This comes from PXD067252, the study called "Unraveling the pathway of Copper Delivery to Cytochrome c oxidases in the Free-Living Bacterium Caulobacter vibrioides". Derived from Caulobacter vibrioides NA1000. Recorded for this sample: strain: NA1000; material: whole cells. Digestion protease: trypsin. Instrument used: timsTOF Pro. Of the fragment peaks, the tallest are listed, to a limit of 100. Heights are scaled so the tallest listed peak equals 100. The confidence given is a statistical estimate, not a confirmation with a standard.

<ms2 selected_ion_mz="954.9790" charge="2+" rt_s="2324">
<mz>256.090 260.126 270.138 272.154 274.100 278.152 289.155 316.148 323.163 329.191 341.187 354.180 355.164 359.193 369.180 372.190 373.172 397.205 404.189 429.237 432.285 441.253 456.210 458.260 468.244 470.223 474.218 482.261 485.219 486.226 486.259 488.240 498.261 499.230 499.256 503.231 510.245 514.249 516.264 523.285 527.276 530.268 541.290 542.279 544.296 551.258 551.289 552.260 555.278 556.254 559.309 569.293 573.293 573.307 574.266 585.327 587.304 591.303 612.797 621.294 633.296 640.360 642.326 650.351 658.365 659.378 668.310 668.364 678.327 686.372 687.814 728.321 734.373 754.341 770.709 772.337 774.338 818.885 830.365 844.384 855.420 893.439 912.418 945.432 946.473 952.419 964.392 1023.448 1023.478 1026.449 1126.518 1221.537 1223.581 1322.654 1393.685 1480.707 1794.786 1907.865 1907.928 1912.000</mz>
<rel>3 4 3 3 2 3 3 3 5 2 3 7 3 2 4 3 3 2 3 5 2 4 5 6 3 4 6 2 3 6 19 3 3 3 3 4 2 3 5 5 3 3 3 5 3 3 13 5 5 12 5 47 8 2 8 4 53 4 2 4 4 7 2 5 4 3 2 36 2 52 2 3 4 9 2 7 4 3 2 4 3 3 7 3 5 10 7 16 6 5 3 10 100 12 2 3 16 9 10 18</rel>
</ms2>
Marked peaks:
591.303,y5
678.327,y6 +S
912.418,y8 +SF
1126.518,y10 +VD
1223.581,y11 +P
1322.654,y12 +V
1393.685,y13 +A
1480.707,y14 +S
429.237,b4
516.264,b5 +S
587.304,b6 +A
686.372,b7 +V
573.293,y5-H2O
574.266,y5-NH3
498.261,b5-H2O
569.293,b6-H2O
668.364,b7-H2O
559.309,a6
946.473,prec-NH3^2
316.148,int LDS
373.172,int DSAV
Call: TVLDSAVPVDSFSESDIK, probability 0.90
Mods: none
Matched intensity: 48%
Protein match: TonB-dependent outer membrane receptor (CCNA_01149, A0A0H3C8R7)
Observed mass: 1907.943 Da
Residues the ladder does not order: T1-D4, V9-D10, S11-F12, E14-K18